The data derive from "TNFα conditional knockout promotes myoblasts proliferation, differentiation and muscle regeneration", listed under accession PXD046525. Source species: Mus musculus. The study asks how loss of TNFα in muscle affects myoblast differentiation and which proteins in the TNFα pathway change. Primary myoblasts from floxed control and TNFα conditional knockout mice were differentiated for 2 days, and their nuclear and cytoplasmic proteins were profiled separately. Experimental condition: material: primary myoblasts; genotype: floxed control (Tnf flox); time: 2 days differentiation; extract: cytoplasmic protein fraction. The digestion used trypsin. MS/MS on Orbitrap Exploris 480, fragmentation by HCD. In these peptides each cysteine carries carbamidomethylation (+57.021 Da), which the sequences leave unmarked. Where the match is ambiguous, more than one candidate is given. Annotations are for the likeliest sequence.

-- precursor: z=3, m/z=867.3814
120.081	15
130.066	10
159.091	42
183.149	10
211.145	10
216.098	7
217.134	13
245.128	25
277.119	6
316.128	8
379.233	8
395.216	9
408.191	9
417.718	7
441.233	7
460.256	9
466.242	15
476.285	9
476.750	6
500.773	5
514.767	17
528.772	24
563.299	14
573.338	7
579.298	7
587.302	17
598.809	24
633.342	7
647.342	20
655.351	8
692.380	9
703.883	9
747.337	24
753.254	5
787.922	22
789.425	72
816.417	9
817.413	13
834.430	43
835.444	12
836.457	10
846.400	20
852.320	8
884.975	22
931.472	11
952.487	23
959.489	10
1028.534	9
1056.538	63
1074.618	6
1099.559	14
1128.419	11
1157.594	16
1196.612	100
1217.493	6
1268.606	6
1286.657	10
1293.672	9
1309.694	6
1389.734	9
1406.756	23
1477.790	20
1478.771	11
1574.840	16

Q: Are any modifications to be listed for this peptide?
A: None to report.

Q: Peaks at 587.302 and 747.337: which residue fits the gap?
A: The spacing of 160.035 matches cysteine (C) with carbamidomethylation, whose residue mass is 160.031.

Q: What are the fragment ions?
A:
| m/z | ion |
|---|---|
| 587.302 | y5 |
| 747.337 | y6 |
| 846.400 | y7 |
| 959.489 | y8 |
| 1056.538 | y9 |
| 528.772 | y9(2+) |
| 1157.594 | y10 |
| 579.298 | y10(2+) |
| 216.098 | b2 |
| 753.254 | b6 |
| 852.320 | b7 |
| 1128.419 | b9 |
| 1268.606 | y11-H2O |
| 441.233 | int. ETPI |
| 120.081 | imm F |
| 159.091 | imm W |

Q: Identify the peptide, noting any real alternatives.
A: TNDCDFVFEWETPIVCPDEVK
Chance of being right: 99%
Probable second peptide in the scan: QNHPLPFPPPPALPFYPASVYPR (3+, m/z 868.13): y7 789.425, b7 834.430, y8 952.487, b9 1028.534, y9 1099.559, y10 1196.612, b12 1293.672, y11 1309.694, b13 1406.756, y13 1477.790, y14 1574.840